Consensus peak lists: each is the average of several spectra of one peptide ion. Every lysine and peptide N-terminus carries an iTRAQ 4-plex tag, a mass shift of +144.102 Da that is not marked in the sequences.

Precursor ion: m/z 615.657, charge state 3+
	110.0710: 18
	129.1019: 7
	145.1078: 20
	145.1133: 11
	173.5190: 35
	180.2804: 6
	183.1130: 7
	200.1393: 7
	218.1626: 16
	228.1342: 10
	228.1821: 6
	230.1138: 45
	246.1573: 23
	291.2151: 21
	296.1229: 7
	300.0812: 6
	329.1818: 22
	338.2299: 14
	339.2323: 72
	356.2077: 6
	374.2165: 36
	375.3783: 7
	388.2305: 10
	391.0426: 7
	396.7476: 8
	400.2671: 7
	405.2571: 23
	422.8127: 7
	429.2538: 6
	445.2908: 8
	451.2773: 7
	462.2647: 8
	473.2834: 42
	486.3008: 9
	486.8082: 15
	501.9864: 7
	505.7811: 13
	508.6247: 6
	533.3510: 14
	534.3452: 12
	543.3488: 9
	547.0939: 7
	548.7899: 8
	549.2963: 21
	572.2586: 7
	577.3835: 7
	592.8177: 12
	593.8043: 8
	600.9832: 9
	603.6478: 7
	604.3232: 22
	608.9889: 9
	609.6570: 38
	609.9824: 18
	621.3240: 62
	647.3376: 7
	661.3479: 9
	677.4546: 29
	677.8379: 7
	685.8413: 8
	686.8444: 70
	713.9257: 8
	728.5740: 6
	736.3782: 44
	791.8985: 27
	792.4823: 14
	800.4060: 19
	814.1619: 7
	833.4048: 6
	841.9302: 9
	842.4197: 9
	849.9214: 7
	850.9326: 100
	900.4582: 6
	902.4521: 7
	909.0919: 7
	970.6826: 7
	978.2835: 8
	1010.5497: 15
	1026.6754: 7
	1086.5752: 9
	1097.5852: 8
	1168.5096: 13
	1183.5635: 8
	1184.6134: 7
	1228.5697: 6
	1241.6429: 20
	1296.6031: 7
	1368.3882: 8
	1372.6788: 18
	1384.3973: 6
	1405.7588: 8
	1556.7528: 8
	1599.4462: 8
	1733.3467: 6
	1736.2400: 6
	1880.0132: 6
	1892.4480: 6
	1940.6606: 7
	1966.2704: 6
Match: TQVMGSSSMDKNK (confidence 0.99)
Modifications: only the fixed ones
Molecular formula: C67[13C]9H133N20[15N]3O25S2
Calculated mass: 1843.9497 Da
Bond coverage: 12 of 12
Peak annotations:
* 145.1078 = cleaved tag
* 200.1393 = internal QV-CO
* 218.1626 = a1
* 228.1342 = internal QV
* 246.1573 = b1
* 291.2151 = y1
* 339.2323 = y3++
* 356.2077 = b2-H2O
* 374.2165 = b2
* 388.2305 = y2-NH3
* 396.7476 = y4++
* 405.2571 = y2
* 445.2908 = a3
* 462.2647 = y5++
* 473.2834 = b3
* 505.7811 = y6++
* 549.2963 = y7++
* 592.8177 = y8++
* 604.3232 = b4
* 609.6570 = precursor-H2O+++
* 609.9824 = precursor-NH3+++
* 621.3240 = y9++
* 661.3479 = b5
* 677.4546 = y3
* 677.8379 = y10-H2O++
* 686.8444 = y10++
* 736.3782 = y11++
* 791.8985 = y12-NH3++
* 792.4823 = y4
* 800.4060 = y12++
* 1010.5497 = y6
* 1097.5852 = y7
* 1168.5096 = b10
* 1184.6134 = y8
* 1241.6429 = y9
* 1372.6788 = y10

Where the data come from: The specimen is from Plasmodium falciparum. Ion dissociation was performed by HCD.